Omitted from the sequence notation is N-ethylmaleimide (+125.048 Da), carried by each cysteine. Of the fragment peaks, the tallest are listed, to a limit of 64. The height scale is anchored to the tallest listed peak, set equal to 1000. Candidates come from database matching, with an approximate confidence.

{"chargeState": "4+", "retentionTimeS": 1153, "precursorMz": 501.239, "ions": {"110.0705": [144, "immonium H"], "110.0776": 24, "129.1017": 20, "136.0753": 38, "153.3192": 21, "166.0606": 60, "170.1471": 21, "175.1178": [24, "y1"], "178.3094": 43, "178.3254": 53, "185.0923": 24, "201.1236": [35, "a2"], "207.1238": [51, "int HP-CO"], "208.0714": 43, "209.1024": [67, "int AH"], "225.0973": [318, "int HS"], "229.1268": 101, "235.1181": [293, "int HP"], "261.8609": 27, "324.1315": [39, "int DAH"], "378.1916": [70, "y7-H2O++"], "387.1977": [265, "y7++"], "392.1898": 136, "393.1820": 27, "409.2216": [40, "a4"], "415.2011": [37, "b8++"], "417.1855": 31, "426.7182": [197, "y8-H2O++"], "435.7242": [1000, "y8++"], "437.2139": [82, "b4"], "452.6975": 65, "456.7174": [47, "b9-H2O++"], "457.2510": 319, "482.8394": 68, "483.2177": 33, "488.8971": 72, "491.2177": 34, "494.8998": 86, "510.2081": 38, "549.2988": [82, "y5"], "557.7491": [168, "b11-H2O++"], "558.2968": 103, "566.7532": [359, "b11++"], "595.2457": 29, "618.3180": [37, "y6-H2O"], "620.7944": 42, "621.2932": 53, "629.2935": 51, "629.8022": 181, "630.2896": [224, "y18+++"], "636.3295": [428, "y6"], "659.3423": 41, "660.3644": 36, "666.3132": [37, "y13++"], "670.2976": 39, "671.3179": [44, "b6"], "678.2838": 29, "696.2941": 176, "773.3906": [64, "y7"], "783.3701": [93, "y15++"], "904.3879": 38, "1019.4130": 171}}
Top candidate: LDAHPHASTSDPHSSISSR [very strong, 99%]
Modifications: none; Elemental formula: C82H128N28O31; Monoisotopic mass: 2000.9300 Da; Matched intensity: 64%; Backbone bonds with an ion: 9 of 18; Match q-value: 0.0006; Protein: BY PROTMAP: gi|472588711|gb|EMS26183.1| zinc finger, RING-type protein [Rhodosporidium toruloides NP11] gi|647396501|emb|CDR38769.1| RHTO0S03e13036g1_1 [Rhodosporidium toruloides] (FGENESH: predicted gene_17.8, A0A0K3CNW0); Protein positions: 229-247; Taxon: Rhodotorula toruloides; Neutral mass: 2000.927 Da; Residues whose order the peaks leave open: D2-H4, P5-H6, A7-S8, T9-D11, S15-S18

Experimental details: Species in the dataset: Yarrowia lipolytica and Rhodotorula toruloides. Cryomilled cells lysed in SDS, reduced, NEM-alkylated, methanol-chloroform precipitated, UPS2 spiked, LysC/trypsin digested, medium-pH reverse-phase fractionated into 24 fractions; label-free DDA on nLC-1200 with Orbitrap Fusion Lumos, 90-min gradient. Sample conditions: strain: IFO0880; material: cells; method: label-free data-dependent acquisition, Orbitrap Fusion Lumos. Protease: trypsin. Dissociation method: HCD.